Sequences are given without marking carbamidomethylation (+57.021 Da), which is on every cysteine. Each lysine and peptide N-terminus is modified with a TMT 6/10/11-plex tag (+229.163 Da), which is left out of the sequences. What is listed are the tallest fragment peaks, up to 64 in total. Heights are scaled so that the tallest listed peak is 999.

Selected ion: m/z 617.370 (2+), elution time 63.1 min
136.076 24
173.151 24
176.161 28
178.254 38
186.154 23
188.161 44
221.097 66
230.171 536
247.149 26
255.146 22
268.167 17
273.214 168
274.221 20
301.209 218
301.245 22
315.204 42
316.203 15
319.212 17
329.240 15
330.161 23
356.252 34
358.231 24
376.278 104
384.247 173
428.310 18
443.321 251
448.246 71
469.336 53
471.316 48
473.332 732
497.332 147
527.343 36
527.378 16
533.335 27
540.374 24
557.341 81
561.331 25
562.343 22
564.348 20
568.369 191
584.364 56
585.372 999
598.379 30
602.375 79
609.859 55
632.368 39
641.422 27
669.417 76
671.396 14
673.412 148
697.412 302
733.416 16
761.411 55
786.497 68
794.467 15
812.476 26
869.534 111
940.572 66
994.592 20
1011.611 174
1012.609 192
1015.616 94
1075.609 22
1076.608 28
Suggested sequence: AM(+15.99)IAEPK (almost certain)
Modified residues: oxidation on M2 | Share of listed intensity explained: 69% | Bonds covered: 6 of 6 | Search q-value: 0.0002 | Protein match: D-alanine--D-alanyl carrier protein ligase (dltA, B8FZF0) | Neutral mass: 1232.725 Da | Order not shown by the fragments: none
Matched peaks: {"intact tag": 230.171, "a1": 273.214, "b1": 301.209, "y1": 376.278, "b2-CH4SO": 384.247, "b2": 448.246, "y2": 473.332, "b3-CH4SO": 497.332, "a3": 533.335, "b3": 561.331, "b4-CH4SO": 568.369, "y3-H2O": 584.364, "p-CH4SO++": 585.372, "y3": 602.375, "b4": 632.368, "y4": 673.412, "b5-CH4SO": 697.412, "a5": 733.416, "b5": 761.411, "y5": 786.497, "b6-CH4SO": 794.467, "y6-CH4SO": 869.534}

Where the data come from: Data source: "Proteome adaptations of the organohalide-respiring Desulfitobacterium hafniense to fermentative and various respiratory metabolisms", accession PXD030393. Source species: Desulfitobacterium hafniense DCB-2. Conditions of this sample: strain: DCB-2; material: cells; extract: OFF-Gel peptide fraction; fraction: 07. Protease: trypsin. Acquisition details: instrument Orbitrap Fusion Lumos, fragmentation HCD.